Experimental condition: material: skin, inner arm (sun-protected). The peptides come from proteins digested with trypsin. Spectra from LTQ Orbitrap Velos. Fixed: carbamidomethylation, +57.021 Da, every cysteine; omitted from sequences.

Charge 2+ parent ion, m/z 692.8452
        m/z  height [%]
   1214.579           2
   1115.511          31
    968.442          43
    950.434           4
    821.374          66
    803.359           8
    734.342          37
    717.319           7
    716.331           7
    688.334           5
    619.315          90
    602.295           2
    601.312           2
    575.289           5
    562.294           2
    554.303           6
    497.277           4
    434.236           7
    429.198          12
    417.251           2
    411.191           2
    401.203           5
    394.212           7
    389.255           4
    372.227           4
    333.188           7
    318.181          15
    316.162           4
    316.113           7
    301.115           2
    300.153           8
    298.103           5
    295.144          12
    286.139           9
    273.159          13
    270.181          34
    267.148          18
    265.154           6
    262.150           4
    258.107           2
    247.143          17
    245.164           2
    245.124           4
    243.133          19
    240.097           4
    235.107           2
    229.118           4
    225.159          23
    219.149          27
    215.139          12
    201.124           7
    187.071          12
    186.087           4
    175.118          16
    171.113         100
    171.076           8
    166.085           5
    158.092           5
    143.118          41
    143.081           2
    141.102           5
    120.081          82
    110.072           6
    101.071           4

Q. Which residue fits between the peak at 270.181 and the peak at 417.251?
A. It works out to 147.070, which fits phenylalanine (F) (residue mass 147.068).

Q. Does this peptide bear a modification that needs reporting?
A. Yes, report deamidation on N7.

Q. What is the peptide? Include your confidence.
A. VAVFFSN(+0.98)GQTASR
Confidence: 99%
Could also be: none close

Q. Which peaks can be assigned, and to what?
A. y1 (175.118); y2 (262.150); y3 (333.188); y4 (434.236); y5 (562.294); y6 (619.315); y7 (734.342); y8 (821.374); y8++ (411.191); y9 (968.442); y10 (1115.511); y11 (1214.579); b2 (171.113); b3 (270.181); b4 (417.251); y1-NH3 (158.092); y2-NH3 (245.124); y3-NH3 (316.162); y6-NH3 (602.295); y7-H2O (716.331); y7-NH3 (717.319); y8-H2O (803.359); y9-H2O (950.434); a2 (143.118); a4 (389.255); int. GQ (186.087); int. VF-CO (219.149); int. FS (235.107); int. VF (247.143); int. FF-CO (267.148); int. FF (295.144); int. N(+0.98)GQ (301.115); int. AVF (318.181); int. VFF (394.212); imm Q (101.071); imm F (120.081)